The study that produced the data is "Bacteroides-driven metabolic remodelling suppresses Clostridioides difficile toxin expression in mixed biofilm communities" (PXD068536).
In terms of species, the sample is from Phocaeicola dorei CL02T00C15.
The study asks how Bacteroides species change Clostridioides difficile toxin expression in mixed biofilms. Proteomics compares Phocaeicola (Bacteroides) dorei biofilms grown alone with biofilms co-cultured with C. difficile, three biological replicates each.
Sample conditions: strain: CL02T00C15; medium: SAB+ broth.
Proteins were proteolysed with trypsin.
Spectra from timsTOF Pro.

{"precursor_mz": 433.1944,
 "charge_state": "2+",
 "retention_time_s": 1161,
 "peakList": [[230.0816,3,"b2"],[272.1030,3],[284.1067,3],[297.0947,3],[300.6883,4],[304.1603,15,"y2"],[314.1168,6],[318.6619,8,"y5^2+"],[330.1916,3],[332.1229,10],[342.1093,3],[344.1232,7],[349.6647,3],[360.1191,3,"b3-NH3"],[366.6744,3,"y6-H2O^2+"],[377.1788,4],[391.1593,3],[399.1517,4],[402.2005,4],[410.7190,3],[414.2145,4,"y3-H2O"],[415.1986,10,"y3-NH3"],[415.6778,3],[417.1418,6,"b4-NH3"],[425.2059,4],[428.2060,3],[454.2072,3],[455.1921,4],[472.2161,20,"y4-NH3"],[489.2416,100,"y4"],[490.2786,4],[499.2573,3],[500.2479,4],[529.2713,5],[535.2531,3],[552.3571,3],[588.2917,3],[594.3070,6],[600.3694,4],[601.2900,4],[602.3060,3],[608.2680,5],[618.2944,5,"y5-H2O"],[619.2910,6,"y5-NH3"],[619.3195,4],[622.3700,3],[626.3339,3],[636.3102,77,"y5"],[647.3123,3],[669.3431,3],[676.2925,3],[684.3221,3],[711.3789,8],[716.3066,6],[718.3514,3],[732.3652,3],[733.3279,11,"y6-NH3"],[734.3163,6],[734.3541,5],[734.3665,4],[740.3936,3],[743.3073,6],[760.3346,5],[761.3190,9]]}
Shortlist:
1. DNFGQER (65%)
Measured neutral mass: 864.374 Da